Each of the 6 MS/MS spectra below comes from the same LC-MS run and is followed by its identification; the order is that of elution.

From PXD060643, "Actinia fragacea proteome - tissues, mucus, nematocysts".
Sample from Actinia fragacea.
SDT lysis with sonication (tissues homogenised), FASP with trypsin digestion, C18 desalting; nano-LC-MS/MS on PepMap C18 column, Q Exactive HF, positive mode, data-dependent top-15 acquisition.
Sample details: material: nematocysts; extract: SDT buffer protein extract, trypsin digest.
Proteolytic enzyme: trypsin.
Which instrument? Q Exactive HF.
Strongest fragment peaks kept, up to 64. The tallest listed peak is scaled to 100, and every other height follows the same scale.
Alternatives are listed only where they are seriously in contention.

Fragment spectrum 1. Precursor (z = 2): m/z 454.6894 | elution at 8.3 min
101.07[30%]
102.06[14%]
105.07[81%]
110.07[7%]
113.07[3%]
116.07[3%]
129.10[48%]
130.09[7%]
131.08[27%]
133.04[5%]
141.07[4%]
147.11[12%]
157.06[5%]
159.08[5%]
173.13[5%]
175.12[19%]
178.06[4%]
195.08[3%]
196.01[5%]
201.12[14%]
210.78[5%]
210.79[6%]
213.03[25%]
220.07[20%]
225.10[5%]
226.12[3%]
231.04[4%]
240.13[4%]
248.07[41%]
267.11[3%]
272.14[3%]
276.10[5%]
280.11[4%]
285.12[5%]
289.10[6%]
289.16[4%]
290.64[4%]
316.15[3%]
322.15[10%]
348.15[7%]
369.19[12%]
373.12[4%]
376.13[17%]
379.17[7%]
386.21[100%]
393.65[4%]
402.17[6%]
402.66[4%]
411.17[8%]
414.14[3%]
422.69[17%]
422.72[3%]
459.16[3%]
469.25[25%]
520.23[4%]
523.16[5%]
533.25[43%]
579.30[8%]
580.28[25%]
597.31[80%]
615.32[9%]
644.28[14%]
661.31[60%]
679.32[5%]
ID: SC[Carbamidomethyl]QM[Oxidation]PNR
Reliability: very high, 99%
Theoretical neutral mass: 907.3640 Da; Precursor error: +0.2 ppm; Observed mass: 907.364 Da
Peak labels:
- 101.07: immonium Q
- 133.04: immonium C(cam)
- 175.12: y(1)
- 220.07: a(2)
- 248.07: b(2)
- 272.14: y(2)-NH3
- 289.16: y(2)
- 369.19: y(3)-NH3
- 376.13: b(3)
- 379.17: y(6)-CH4SO++
- 386.21: y(3)
- 402.66: y(6)-NH3++
- 411.17: y(6)++
- 422.69: precursor-CH4SO++
- 459.16: b(4)-CH4SO
- 469.25: y(4)-CH4SO
- 523.16: b(4)
- 533.25: y(4)
- 597.31: y(5)-CH4SO
- 644.28: y(5)-NH3
- 661.31: y(5)

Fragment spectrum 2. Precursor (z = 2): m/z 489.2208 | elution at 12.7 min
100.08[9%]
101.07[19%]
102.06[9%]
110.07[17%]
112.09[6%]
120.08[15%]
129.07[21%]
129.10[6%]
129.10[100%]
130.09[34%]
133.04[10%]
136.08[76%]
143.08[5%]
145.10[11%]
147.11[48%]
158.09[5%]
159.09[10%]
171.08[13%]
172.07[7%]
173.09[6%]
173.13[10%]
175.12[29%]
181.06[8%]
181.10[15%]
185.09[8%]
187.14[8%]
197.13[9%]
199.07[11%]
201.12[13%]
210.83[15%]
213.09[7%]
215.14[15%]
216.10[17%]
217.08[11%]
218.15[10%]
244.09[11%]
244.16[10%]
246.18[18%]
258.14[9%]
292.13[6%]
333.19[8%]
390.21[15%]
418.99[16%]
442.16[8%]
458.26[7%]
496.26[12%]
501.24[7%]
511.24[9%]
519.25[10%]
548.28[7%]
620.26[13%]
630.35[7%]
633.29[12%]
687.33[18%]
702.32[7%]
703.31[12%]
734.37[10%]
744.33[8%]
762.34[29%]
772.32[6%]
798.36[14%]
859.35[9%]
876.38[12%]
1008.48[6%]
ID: TNENEGWK
Reliability: very high, 99%
Theoretical neutral mass: 976.4250 Da; Precursor error: +2.1 ppm; Observed mass: 976.427 Da
Peak labels:
- 102.06: immonium E
- 129.10: y(1)-H2O
- 130.09: y(1)-NH3
- 147.11: y(1)
- 159.09: immonium W
- 199.07: b(2)-NH3
- 216.10: b(2)
- 333.19: y(2)
- 390.21: y(3)
- 442.16: b(4)-NH3
- 501.24: y(4)-H2O
- 519.25: y(4)
- 633.29: y(5)
- 744.33: y(6)-H2O
- 762.34: y(6)
- 859.35: y(7)-NH3
- 876.38: y(7)

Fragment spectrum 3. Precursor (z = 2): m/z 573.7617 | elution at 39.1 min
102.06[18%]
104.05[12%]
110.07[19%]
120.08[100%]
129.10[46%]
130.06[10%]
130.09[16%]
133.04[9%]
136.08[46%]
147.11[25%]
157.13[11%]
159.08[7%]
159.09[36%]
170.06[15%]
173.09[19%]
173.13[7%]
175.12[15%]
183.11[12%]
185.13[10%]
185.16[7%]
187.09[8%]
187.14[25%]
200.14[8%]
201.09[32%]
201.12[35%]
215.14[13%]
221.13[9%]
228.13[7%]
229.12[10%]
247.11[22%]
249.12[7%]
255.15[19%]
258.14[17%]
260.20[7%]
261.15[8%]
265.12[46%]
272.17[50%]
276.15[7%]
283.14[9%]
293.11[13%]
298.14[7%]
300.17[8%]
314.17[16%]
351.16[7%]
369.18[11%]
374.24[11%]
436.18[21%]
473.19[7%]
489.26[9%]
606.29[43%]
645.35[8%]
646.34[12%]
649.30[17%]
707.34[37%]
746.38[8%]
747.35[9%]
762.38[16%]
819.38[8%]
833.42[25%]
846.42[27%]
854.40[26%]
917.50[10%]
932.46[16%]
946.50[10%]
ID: EYFTGLC[Carbamidomethyl]EK
Reliability: very high, 99%
Theoretical neutral mass: 1145.5063 Da; Precursor error: +2.2 ppm; Observed mass: 1145.509 Da
Peak labels:
- 102.06: a(1)
- 120.08: immonium F
- 129.10: y(1)-H2O
- 130.09: y(1)-NH3
- 133.04: immonium C(cam)
- 136.08: immonium Y
- 147.11: y(1)
- 258.14: y(2)-H2O
- 265.12: a(2)
- 276.15: y(2)
- 293.11: b(2)
- 436.18: y(3)
- 606.29: y(5)
- 707.34: y(6)
- 854.40: y(7)

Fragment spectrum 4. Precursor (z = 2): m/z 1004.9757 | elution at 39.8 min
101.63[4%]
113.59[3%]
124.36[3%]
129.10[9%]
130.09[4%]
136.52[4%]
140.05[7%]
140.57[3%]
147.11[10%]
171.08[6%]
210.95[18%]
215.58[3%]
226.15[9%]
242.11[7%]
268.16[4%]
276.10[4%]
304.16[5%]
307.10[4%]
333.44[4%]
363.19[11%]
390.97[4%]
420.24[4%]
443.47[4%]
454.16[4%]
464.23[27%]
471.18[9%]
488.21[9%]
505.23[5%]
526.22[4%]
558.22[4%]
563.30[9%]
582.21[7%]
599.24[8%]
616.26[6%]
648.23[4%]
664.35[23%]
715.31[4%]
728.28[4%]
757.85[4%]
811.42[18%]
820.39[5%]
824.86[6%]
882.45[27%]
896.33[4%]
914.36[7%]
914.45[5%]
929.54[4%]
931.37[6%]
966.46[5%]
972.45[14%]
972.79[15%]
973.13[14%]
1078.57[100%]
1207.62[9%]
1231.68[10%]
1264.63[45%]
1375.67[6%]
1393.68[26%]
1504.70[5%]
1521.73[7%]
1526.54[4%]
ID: TSANNQEGEPVAFTVTSEK
Reliability: very high, 99%
Theoretical neutral mass: 2007.9385 Da; Precursor error: -0.8 ppm; Observed mass: 2007.937 Da
Peak labels:
- 129.10: y(1)-H2O
- 130.09: y(1)-NH3
- 147.11: y(1)
- 171.08: b(2)-H2O
- 242.11: b(3)-H2O
- 268.16: internal-PVA
- 363.19: y(3)
- 464.23: y(4)
- 471.18: b(5)-NH3
- 488.21: b(5)
- 563.30: y(5)
- 599.24: b(6)-NH3
- 616.26: b(6)
- 664.35: y(6)
- 728.28: b(7)-NH3
- 811.42: y(7)
- 882.45: y(8)
- 931.37: b(9)
- 1078.57: y(10)
- 1207.62: y(11)
- 1264.63: y(12)
- 1375.67: y(13)-H2O
- 1393.68: y(13)
- 1504.70: y(14)-NH3
- 1521.73: y(14)

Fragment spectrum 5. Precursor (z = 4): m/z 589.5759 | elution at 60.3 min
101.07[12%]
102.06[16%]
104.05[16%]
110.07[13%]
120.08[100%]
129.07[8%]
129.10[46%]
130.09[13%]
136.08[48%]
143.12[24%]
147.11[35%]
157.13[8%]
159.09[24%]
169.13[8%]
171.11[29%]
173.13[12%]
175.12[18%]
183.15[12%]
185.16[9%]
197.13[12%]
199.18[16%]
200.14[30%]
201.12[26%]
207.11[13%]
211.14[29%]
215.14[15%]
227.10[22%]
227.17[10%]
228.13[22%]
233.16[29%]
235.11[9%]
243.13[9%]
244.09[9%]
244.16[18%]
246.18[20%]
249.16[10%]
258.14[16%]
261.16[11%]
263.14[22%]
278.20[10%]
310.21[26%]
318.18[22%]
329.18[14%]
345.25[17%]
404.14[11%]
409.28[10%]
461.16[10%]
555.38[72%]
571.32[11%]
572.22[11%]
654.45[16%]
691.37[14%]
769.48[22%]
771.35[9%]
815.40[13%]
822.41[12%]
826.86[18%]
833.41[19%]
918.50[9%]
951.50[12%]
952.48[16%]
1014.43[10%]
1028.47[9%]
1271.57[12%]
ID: VAFISAVAKPETEDQDVPLVVK
Reliability: high, 90%
Theoretical neutral mass: 2354.2733 Da; Precursor error: +0.5 ppm; Observed mass: 2354.274 Da
Peak labels:
- 101.07: immonium Q
- 102.06: immonium E
- 120.08: immonium F
- 129.10: y(1)-H2O
- 130.09: y(1)-NH3
- 143.12: a(2)
- 147.11: y(1)
- 171.11: b(2)
- 173.13: y(3)++
- 246.18: y(2)
- 258.14: internal-SAV
- 278.20: y(5)++
- 310.21: internal-VPL
- 318.18: b(3)
- 329.18: internal-SAVA
- 345.25: y(3)
- 409.28: internal-VPLV
- 555.38: y(5)
- 572.22: internal-PETED
- 654.45: y(6)
- 769.48: y(7)

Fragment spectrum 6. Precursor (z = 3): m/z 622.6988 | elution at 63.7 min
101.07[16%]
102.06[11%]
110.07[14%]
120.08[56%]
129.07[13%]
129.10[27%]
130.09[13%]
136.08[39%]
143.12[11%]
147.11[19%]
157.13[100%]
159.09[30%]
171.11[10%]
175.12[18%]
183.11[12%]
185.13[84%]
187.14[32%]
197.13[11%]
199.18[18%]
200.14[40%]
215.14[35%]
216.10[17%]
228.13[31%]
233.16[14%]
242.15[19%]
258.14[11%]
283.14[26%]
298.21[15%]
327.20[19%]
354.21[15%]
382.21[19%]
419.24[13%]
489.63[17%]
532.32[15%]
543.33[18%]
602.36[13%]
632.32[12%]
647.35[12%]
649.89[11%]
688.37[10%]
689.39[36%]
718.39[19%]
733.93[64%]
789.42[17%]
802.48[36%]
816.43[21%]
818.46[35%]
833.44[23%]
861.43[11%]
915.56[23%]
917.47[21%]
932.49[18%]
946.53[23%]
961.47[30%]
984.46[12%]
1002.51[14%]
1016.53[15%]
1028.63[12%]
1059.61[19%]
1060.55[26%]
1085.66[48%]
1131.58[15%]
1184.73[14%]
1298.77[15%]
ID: ALTNPANVGLLLSEGIKR
Reliability: very high, 99%
Theoretical neutral mass: 1865.0734 Da; Precursor error: +0.6 ppm; Observed mass: 1865.075 Da
Peak labels:
- 102.06: immonium E
- 157.13: a(2)
- 175.12: y(1)
- 185.13: b(2)
- 200.14: y(3)-NH3++
- 283.14: internal-NPA
- 382.21: b(4)-H2O
- 602.36: y(5)
- 649.89: y(12)++
- 689.39: y(6)
- 733.93: y(14)++
- 802.48: y(7)
- 915.56: y(8)
- 1028.63: y(9)
- 1085.66: y(10)
- 1184.73: y(11)
- 1298.77: y(12)